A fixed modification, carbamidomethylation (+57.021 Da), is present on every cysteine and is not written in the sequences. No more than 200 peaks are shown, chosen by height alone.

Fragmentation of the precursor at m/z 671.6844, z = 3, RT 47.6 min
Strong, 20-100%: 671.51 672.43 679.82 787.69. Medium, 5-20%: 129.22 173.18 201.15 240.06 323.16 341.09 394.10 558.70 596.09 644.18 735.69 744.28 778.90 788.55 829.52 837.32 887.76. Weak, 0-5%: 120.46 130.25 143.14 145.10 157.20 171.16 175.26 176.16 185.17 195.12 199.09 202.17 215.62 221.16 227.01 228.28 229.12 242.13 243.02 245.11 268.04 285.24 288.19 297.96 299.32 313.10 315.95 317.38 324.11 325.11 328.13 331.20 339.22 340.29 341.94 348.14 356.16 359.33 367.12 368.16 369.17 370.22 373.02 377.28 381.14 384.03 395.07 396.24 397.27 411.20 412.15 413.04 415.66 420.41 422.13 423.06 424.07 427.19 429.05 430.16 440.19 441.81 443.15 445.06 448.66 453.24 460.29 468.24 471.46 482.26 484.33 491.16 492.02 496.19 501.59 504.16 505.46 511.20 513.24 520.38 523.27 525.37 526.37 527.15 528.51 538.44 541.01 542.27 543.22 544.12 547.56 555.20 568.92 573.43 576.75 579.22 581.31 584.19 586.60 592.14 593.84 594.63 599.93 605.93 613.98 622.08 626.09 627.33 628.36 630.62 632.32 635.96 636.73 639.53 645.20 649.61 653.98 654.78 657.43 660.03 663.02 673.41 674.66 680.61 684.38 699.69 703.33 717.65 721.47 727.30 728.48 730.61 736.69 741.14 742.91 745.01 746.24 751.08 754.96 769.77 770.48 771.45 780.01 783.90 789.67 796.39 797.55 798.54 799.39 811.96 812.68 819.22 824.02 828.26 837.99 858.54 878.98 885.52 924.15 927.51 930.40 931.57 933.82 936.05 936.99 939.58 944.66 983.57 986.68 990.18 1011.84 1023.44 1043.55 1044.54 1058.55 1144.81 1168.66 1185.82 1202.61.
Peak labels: 331.20 [y2]; 644.18 [y11 2+]; 679.82 [y12 2+]; 744.28 [y13 2+]; 787.69 [y14 2+]; 837.32 [y15 2+]; 887.76 [y16 2+]; 240.06 [b2]; 341.09 [b3]; 440.19 [b4]; 778.90 [y14-NH3 2+ or y14-H2O 2+]
Call: [-17.0265]-QQTVSEATAQKIDAEVRR
Certainty: 99%
Modified residues: cyclisation to pyroglutamate on the N-terminus | Precursor mass error: +1.3 ppm | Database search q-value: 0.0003 | From protein: ATP-dependent zinc metalloprotease FtsH (ftsH, A0A1S1P8X0) | Protein positions: 538-555 | Species: Methylorubrum extorquens

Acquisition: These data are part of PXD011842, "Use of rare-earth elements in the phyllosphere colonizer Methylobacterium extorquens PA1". This one is from Methylorubrum extorquens PA1. Recorded for this sample: strain: PA1; material: bacterial cells. Digested with trypsin. MS2 spectra: HCD, acquired on Orbitrap Fusion. Low-resolution MS/MS; allow 0.5 m/z on fragment masses.